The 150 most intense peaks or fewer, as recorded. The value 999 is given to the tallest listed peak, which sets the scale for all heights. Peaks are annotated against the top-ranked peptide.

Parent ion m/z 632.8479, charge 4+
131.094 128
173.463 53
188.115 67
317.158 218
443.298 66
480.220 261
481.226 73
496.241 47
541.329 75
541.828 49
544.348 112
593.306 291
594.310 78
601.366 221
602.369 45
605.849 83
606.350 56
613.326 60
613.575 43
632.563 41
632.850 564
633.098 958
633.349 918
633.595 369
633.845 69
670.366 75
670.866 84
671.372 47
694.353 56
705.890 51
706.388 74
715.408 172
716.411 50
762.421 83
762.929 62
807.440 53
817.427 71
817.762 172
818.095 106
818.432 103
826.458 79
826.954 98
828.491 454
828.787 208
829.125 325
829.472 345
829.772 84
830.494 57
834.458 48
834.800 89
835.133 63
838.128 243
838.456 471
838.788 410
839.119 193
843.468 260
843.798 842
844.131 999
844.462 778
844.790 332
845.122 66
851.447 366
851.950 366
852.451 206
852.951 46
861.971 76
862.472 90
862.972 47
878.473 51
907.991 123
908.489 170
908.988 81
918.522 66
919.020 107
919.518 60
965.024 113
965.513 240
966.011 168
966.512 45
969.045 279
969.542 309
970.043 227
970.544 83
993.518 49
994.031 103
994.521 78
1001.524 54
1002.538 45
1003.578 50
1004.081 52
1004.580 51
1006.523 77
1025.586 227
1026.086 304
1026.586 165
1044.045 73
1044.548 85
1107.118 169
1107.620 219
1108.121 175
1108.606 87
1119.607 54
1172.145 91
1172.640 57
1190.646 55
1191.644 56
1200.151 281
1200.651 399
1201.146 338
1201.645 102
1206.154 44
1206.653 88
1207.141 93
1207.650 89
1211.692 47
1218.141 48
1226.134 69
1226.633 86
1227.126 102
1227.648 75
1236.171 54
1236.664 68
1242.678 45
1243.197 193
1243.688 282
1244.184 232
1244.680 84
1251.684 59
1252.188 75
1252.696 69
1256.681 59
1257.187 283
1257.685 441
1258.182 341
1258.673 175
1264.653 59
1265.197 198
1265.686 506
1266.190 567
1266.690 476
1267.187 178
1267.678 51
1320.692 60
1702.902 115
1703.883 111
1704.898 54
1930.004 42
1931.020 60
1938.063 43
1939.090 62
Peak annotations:
633.098 → parent(4+) iso1
633.349 → parent(4+) iso2
632.850 → parent(4+)
1200.651 → c22(2+) iso1
633.595 → parent(4+) iso3
851.950 → z15(2+) iso1
851.447 → z15(2+)
1201.146 → c22(2+) iso2
969.542 → c18(2+) iso1
1026.086 → c19(2+) iso1
593.306 → z5
1200.151 → c22(2+)
969.045 → c18(2+)
480.220 → z4
970.043 → c18(2+) iso2
1025.586 → c19(2+)
601.366 → c6
1107.620 → c20(2+) iso1
317.158 → z3
852.451 → z15(2+) iso2
1108.121 → c20(2+) iso2
715.408 → c7
908.489 → z16(2+) iso1
1107.118 → c20(2+)
1026.586 → c19(2+) iso2
131.094 → z1
907.991 → z16(2+)
1702.902 → z15+1
965.024 → z17(2+)
544.348 → c5
919.020 → c17(2+) iso1
1201.645 → c22(2+) iso3
862.472 → c16(2+) iso1
1206.653 → z22(2+) iso1
1044.548 → z19(2+) iso1
670.866 → c12(2+) iso1
605.849 → c11(2+)
762.421 → c14(2+)
970.544 → c18(2+) iso3
908.988 → z16(2+) iso2
594.310 → z5+1
1006.523 → z9
861.971 → c16(2+)
541.329 → c10(2+)
670.366 → c12(2+)
706.388 → c13(2+) iso1
1044.045 → z19(2+)
481.226 → z4+1
188.115 → z2
918.522 → c17(2+)
443.298 → c4
762.929 → c14(2+) iso1
919.518 → c17(2+) iso2
694.353 → z6
606.350 → c11(2+) iso1
1191.644 → z11 iso1
1190.646 → z11
1119.607 → z10
807.440 → z7
878.473 → z8
705.890 → c13(2+)
716.411 → c7 iso1
541.828 → c10(2+) iso1
993.518 → z18(2+)
671.372 → c12(2+) iso2
496.241 → y4
862.972 → c16(2+) iso2
852.951 → z15(2+) iso3
602.369 → c6 iso1
1206.154 → z22(2+)
Leading candidate: TKPVTGNLRPEEALQALTIYEGK, probability 0.99
Mods: none | Molecular formula: C112H186N30O36 | Theoretical neutral mass: 2527.3646 Da | Precursor mass error: -0.8 ppm | Cleavages seen: 19 of 22 | Protein: Cytoplasmic dynein 1 heavy chain 1 (Dync1h1, Q9JHU4) | Location: 1262-1284 | Taxon: Mus musculus

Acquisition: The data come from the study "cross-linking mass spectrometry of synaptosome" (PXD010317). The sample analysed here came from Mus musculus. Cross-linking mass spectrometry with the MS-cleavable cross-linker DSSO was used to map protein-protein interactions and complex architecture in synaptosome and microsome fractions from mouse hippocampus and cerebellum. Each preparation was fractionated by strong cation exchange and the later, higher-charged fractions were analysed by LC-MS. The sample: run type: fraction series; strain: C57BL/6; material: hippocampus; extract: synaptosome fraction; treatment: DSSO cross-linking; fraction: SCX fraction 17. The enzyme used for digestion was trypsin. Fragmentation by ETD; spectra measured on LTQ Orbitrap Elite.